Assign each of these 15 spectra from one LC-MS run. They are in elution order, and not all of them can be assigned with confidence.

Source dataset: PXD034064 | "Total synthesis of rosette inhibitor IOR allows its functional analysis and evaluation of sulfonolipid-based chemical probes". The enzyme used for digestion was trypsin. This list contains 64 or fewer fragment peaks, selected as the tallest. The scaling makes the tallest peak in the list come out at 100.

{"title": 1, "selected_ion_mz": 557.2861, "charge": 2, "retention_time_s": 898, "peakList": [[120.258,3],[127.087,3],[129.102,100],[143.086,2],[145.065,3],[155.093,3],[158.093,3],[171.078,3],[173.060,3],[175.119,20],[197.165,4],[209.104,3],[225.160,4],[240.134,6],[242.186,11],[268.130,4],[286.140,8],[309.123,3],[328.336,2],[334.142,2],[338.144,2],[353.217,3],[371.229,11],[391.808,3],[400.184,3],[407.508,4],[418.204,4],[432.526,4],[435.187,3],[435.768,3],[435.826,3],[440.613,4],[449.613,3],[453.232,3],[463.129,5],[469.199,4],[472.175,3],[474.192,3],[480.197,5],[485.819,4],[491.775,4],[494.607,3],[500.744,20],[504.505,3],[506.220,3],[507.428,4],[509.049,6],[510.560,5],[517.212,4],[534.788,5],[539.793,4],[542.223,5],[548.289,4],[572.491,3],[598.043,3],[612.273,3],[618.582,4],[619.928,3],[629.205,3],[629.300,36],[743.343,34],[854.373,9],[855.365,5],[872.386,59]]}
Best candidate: LKENPNNER
Confidence in the match: good
Alternatives: none
Precursor mass error: +0.2 ppm
Measured neutral mass: 1112.558 Da
Fragment assignments: 158.093 = y1-17, 175.119 = y1, 225.160 = b2-17, 242.186 = b2, 353.217 = b3-18, 371.229 = b3, 418.204 = y3, 500.744 = y8(2+), 612.273 = y5-17, 629.300 = y5, 743.343 = y6, 854.373 = y7-18, 855.365 = y7-17, 872.386 = y7

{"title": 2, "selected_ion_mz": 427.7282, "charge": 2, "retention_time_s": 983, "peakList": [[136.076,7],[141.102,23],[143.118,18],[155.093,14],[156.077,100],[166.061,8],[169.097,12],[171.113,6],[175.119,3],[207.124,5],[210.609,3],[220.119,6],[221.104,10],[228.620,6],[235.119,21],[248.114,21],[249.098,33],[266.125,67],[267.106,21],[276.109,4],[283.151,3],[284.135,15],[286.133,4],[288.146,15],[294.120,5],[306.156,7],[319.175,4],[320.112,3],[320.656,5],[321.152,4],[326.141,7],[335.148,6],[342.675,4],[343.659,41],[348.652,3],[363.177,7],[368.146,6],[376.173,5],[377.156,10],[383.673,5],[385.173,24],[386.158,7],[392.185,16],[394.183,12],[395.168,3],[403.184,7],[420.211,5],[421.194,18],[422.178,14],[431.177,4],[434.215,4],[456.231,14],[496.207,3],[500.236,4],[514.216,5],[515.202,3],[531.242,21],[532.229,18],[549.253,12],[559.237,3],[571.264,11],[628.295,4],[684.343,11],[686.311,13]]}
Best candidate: AVLDHSGR
Confidence in the match: fair
Alternatives: none
Measured neutral mass: 853.442 Da
Fragment assignments: 143.118 = a2, 171.113 = b2, 175.119 = y1, 228.620 = y4(2+), 286.133 = y5(2+), 319.175 = y3, 342.675 = y6(2+), 456.231 = y4, 571.264 = y5, 684.343 = y6

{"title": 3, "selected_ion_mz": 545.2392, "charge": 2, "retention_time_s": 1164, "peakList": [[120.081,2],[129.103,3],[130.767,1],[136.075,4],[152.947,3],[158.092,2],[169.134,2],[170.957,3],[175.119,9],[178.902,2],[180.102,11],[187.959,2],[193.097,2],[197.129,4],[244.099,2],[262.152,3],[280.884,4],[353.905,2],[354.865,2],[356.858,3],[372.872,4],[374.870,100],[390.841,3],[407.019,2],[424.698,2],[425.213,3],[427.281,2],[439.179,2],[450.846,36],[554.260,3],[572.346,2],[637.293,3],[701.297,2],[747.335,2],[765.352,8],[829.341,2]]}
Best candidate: IM(ox)QM(ox)EYSR
Confidence in the match: good
Alternatives: none
Precursor mass error: +0.7 ppm
Measured neutral mass: 1088.464 Da
Fragment assignments: 136.075 = imm Y, 158.092 = y1-17, 175.119 = y1, 197.129 = b2-64, 262.152 = y2, 425.213 = y3, 554.260 = y4, 637.293 = y5-64, 701.297 = y5, 765.352 = y6-64, 829.341 = y6

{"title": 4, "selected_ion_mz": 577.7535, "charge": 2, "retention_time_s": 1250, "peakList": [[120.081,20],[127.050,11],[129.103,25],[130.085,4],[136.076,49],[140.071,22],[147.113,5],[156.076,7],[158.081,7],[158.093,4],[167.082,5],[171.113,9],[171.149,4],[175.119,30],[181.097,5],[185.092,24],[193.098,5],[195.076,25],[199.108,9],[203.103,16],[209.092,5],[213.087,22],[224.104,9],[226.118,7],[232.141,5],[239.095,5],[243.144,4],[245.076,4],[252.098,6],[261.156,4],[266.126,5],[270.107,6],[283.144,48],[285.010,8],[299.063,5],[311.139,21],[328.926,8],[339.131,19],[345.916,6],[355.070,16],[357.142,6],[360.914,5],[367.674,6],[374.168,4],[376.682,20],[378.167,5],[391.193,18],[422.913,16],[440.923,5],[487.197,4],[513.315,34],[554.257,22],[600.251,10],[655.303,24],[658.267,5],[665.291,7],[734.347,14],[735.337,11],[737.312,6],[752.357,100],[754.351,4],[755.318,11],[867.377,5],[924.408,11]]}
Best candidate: ETGDPTYSER
Confidence in the match: firm
Alternatives: none
Precursor mass error: +3.2 ppm
Measured neutral mass: 1153.492 Da
Fragment assignments: 136.076 = imm Y, 158.093 = y1-17, 171.113 = int(PT-28), 175.119 = y1, 181.097 = int(PT-18), 199.108 = int(PT), 203.103 = a2, 213.087 = b2-18, 270.107 = b3-18, 367.674 = y6-18(2+), 374.168 = y3-17, 376.682 = y6(2+), 391.193 = y3, 554.257 = y4, 655.303 = y5, 734.347 = y6-18, 735.337 = y6-17, 752.357 = y6, 867.377 = y7, 924.408 = y8

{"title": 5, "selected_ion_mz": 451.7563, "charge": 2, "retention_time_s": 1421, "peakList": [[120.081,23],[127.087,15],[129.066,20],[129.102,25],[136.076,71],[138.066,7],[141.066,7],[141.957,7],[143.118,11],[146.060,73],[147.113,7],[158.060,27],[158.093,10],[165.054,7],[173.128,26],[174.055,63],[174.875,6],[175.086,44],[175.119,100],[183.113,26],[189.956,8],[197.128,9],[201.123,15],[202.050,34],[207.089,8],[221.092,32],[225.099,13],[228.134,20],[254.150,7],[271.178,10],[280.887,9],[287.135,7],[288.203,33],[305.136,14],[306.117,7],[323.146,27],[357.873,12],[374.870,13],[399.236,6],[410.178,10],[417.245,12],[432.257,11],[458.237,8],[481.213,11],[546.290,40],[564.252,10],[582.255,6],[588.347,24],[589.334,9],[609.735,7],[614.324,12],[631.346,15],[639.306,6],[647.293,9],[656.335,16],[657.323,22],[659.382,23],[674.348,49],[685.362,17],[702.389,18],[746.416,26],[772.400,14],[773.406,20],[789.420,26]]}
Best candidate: LSRELER
Confidence in the match: tentative
Alternatives: LSREIER [tentative]
The sequence fits with Ile and with Leu.
Measured neutral mass: 901.498 Da
Fragment assignments (best match): 158.093 = y1-17, 173.128 = a2, 175.119 = y1, 183.113 = b2-18, 201.123 = b2, 287.135 = y2-17, 399.236 = y3-18, 417.245 = y3, 546.290 = y4, 685.362 = y5-17, 702.389 = y5, 772.400 = y6-17, 789.420 = y6

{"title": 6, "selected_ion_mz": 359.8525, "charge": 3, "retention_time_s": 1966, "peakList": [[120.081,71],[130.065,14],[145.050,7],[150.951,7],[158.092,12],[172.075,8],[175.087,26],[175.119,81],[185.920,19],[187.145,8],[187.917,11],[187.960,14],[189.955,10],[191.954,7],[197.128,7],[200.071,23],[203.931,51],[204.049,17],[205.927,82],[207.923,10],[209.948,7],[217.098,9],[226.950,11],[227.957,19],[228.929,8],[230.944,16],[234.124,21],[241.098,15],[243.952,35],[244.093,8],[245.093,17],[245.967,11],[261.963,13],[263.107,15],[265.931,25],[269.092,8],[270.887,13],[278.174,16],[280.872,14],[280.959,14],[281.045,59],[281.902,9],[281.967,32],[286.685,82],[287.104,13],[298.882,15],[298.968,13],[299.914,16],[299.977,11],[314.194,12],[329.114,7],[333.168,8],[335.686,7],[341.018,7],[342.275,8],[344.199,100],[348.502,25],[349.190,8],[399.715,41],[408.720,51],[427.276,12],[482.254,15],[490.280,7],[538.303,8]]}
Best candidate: NFEDQLRR
Confidence in the match: good
Alternatives: none
Precursor mass error: -0.6 ppm
Measured neutral mass: 1076.536 Da
Fragment assignments: 120.081 = imm F, 158.092 = y1-17, 175.119 = y1, 234.124 = a2, 244.093 = int(DQ), 245.093 = b2-17, 278.174 = y4-17(2+), 286.685 = y4(2+), 314.194 = y2-17, 335.686 = y5-17(2+), 344.199 = y5(2+), 399.715 = y6-18(2+), 408.720 = y6(2+), 427.276 = y3-17, 482.254 = y7(2+)

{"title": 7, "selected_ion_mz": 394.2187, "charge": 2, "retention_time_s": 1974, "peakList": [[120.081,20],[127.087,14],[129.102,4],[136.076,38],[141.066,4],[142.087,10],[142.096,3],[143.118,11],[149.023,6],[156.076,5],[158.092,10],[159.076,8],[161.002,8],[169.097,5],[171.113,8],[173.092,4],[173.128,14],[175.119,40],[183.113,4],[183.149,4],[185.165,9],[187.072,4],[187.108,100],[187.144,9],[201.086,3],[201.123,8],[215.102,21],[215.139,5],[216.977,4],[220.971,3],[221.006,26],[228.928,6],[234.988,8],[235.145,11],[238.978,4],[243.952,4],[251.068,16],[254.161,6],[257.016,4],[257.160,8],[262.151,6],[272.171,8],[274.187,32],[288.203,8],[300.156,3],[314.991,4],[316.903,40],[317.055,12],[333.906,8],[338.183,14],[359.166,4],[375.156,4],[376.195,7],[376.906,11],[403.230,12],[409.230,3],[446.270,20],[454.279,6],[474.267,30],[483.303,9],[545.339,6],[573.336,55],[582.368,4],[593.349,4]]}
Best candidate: DVVAEVR
Confidence in the match: good
Alternatives: none
Precursor mass error: -0.9 ppm
Measured neutral mass: 786.423 Da
Fragment assignments: 158.092 = y1-17, 175.119 = y1, 187.108 = a2, 215.102 = b2, 257.160 = y2-17, 274.187 = y2, 300.156 = int(VAE), 403.230 = y3, 474.267 = y4, 573.336 = y5

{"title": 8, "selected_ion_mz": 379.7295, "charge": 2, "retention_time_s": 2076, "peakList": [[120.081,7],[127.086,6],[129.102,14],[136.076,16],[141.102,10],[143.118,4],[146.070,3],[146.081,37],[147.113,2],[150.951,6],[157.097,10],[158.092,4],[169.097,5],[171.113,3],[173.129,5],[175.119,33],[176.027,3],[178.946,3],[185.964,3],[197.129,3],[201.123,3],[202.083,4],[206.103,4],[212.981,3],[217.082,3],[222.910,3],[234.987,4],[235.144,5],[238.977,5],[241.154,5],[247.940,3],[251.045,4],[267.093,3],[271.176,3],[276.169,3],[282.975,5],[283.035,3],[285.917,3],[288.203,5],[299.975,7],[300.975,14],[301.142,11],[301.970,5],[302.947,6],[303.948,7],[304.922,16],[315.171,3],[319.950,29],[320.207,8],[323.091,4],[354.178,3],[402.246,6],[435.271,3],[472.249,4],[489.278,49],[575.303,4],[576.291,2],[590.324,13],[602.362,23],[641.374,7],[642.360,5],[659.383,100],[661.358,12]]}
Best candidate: VGLSNIR
Confidence in the match: firm
Alternatives: none
Precursor mass error: -0.3 ppm
Measured neutral mass: 757.444 Da
Fragment assignments: 129.102 = a2, 143.118 = int(GL-28), 157.097 = b2, 158.092 = y1-17, 171.113 = int(GL), 173.129 = int(LS-28), 175.119 = y1, 201.123 = int(LS), 202.083 = int(SN), 271.176 = y2-17, 288.203 = y2, 402.246 = y3, 472.249 = y4-17, 489.278 = y4, 602.362 = y5, 641.374 = y6-18, 642.360 = y6-17, 659.383 = y6

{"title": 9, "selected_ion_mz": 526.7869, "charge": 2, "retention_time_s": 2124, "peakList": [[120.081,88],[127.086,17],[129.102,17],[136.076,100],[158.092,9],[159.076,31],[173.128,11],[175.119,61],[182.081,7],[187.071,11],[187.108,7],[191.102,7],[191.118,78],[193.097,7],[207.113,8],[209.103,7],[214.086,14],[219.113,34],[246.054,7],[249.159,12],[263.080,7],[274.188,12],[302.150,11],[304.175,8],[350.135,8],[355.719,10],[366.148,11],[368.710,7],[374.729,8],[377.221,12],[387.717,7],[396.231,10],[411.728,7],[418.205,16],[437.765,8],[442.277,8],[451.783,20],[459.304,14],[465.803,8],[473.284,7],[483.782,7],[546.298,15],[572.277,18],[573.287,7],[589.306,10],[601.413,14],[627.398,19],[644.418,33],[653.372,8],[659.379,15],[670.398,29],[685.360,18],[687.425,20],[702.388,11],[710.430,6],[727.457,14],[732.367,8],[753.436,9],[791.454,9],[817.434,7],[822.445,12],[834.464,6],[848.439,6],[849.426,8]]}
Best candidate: unknown
Measured neutral mass: 1051.559 Da

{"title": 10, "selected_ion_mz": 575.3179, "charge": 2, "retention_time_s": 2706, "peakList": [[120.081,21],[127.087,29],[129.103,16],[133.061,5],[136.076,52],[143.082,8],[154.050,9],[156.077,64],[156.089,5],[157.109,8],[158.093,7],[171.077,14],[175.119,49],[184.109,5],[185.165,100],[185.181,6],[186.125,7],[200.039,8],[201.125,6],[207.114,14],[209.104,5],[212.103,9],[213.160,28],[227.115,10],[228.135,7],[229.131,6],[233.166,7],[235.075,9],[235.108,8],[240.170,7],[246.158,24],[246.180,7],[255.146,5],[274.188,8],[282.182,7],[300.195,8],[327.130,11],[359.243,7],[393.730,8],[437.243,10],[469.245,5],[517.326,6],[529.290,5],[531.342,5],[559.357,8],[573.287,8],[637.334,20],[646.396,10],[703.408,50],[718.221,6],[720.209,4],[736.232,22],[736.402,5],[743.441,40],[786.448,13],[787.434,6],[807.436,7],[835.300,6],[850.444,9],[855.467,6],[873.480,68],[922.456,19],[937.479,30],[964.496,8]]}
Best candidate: VISM(ox)GSSLALR
Confidence in the match: good
Alternatives: none
Precursor mass error: -1.0 ppm
Measured neutral mass: 1148.621 Da
Fragment assignments: 157.109 = y1-18, 158.093 = y1-17, 175.119 = y1, 185.165 = a2, 213.160 = b2, 282.182 = b3-18, 300.195 = b3, 359.243 = y3, 437.243 = y9-64(2+), 469.245 = y9(2+), 559.357 = y5, 646.396 = y6, 703.408 = y7, 786.448 = y8-64, 850.444 = y8, 873.480 = y9-64, 937.479 = y9

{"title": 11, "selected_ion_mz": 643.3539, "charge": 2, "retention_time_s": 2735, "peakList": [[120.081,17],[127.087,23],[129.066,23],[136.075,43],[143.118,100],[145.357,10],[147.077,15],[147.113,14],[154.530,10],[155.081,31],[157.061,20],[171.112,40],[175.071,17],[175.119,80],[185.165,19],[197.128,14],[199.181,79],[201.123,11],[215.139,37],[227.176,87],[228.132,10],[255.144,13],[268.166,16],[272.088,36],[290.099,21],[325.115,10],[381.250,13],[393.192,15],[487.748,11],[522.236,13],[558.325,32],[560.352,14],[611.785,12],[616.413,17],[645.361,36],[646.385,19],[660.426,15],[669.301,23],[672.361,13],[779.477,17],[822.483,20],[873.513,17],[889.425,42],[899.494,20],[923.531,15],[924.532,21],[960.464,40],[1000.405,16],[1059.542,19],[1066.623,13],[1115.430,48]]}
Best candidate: LLVADESPNTVK
Confidence in the match: good
Alternatives: none
Precursor mass error: +0.6 ppm
Measured neutral mass: 1284.693 Da
Fragment assignments: 147.113 = y1, 199.181 = a2, 227.176 = b2, 558.325 = y5, 645.361 = y6, 889.425 = y8, 960.464 = y9, 1059.542 = y10

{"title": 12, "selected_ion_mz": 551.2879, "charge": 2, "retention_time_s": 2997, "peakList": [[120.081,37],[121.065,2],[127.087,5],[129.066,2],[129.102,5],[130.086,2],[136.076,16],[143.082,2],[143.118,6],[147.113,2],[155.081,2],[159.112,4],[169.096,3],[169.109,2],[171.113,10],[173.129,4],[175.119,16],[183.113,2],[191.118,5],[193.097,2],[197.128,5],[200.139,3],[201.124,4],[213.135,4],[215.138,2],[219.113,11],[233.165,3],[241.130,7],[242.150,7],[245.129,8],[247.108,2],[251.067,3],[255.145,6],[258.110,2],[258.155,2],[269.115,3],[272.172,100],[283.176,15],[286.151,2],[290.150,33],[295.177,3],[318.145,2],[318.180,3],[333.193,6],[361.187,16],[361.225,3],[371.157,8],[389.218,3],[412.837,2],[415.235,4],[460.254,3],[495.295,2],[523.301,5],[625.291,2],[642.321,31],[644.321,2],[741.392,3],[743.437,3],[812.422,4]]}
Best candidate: AAFAVPGTDPR
Confidence in the match: fair
Alternatives: none
Measured neutral mass: 1100.561 Da
Fragment assignments: 120.081 = imm F, 127.087 = int(PG-28), 143.082 = b2, 143.118 = int(AV-28), 155.081 = int(PG), 171.113 = int(AV), 175.119 = y1, 191.118 = int(AF-28), 197.128 = int(VP), 219.113 = int(AF), 255.145 = y2-17, 272.172 = y2, 290.150 = b3, 318.180 = int(FAV), 333.193 = a4, 361.187 = b4, 371.157 = int(PGTD), 389.218 = int(AFAV), 415.235 = int(FAVP), 460.254 = b5, 625.291 = y6-17, 642.321 = y6, 741.392 = y7, 812.422 = y8

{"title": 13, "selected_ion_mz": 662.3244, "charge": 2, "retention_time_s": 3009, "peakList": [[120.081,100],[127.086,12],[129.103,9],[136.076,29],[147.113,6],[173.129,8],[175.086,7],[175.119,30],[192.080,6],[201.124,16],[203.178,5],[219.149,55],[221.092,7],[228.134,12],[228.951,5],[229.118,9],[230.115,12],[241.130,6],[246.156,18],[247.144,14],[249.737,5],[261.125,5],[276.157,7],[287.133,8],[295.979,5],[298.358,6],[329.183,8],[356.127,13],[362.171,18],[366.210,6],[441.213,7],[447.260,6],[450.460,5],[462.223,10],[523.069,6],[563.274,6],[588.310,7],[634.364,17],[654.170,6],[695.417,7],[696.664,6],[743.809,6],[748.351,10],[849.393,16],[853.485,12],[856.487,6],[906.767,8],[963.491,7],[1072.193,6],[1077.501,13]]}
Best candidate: FVDLTNATADEK
Confidence in the match: good
Alternatives: none
Precursor mass error: -0.9 ppm
Measured neutral mass: 1322.634 Da
Fragment assignments: 120.081 = imm F, 129.103 = y1-18, 147.113 = y1, 201.124 = int(DL-28), 219.149 = a2, 229.118 = int(DL), 247.144 = b2, 276.157 = y2, 329.183 = int(LTN), 362.171 = b3, 462.223 = y4, 563.274 = y5, 748.351 = y7, 849.393 = y8, 1077.501 = y10

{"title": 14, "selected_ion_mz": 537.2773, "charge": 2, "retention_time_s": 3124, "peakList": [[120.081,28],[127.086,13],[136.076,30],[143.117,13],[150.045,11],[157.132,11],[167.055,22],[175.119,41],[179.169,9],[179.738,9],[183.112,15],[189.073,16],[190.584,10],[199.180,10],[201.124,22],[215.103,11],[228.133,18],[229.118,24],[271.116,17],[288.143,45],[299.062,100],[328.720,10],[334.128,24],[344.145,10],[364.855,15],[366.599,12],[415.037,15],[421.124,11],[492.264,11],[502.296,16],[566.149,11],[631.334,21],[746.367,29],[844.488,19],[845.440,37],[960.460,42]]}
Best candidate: IDVDEVVER
Confidence in the match: firm
Alternatives: none
Precursor mass error: -0.0 ppm
Measured neutral mass: 1072.540 Da
Fragment assignments: 175.119 = y1, 201.124 = a2, 229.118 = b2, 344.145 = int(VDE), 502.296 = y4, 631.334 = y5, 746.367 = y6, 845.440 = y7, 960.460 = y8

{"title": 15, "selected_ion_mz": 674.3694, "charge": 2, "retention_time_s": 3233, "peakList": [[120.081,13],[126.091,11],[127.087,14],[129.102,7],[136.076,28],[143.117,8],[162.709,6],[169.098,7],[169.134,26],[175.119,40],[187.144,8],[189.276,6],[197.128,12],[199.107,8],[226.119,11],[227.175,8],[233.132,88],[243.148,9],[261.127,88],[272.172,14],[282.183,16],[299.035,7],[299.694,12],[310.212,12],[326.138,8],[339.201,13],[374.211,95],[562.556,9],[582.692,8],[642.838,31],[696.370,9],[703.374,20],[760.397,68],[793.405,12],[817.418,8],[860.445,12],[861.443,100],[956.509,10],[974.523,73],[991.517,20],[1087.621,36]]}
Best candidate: M(ox)LLITGPGTSSVR
Confidence in the match: good
Alternatives: none
Precursor mass error: +1.1 ppm
Measured neutral mass: 1346.724 Da
Fragment assignments: 175.119 = y1, 197.128 = b2-64, 227.175 = int(LL), 233.132 = a2, 261.127 = b2, 310.212 = b3-64, 374.211 = b3, 703.374 = y7, 760.397 = y8, 861.443 = y9, 956.509 = y10-18, 974.523 = y10, 1087.621 = y11